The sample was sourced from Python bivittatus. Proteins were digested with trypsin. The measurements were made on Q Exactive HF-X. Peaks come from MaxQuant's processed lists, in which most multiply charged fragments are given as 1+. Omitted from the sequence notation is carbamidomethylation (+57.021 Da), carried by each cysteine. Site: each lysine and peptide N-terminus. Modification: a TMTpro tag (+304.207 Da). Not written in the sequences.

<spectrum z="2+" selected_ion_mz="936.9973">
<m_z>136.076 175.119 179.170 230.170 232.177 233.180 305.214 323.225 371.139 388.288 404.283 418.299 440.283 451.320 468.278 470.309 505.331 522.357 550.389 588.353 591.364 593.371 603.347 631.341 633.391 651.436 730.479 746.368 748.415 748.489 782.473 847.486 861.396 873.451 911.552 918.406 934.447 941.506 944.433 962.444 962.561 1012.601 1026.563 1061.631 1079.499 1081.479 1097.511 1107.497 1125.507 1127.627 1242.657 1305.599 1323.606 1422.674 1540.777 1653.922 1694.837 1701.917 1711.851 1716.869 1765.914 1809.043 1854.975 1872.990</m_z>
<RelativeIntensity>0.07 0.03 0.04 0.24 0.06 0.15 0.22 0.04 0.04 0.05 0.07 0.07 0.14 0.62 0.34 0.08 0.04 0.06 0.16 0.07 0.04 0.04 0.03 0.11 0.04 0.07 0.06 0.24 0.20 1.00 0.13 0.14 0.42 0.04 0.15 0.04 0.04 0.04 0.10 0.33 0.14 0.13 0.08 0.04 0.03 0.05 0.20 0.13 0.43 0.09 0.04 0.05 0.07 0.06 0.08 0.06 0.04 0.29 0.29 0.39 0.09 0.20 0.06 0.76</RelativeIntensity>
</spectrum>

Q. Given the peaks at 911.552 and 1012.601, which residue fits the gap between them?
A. It works out to 101.049, which fits threonine (T) (residue mass 101.048).

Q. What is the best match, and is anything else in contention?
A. YYDDTYPTVK
Match probability: 99%

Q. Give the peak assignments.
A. 748.49: y4, 1872.99: precursor, 451.32: y1, 1125.51: b6, 861.40: b4, 468.28: b1, 962.44: b5, 746.37: b3, 305.21: intact tag, 1097.51: a6, 550.39: y2, 911.55: y5, 440.28: a1, 1107.50: b6-H2O, 1012.60: y6, 631.34: b2, 944.43: b5-H2O, 1127.63: y7, 136.08: Y immonium, 651.44: y3, 1323.61: b8, 1422.67: b9, 730.48: y4-H2O, 1305.60: b8-H2O, 1242.66: y8, 934.45: a5, 603.35: a2

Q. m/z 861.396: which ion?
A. m/z 861.396 is assigned as b4, that is, the first 4 residues (YYDD), charge 1+.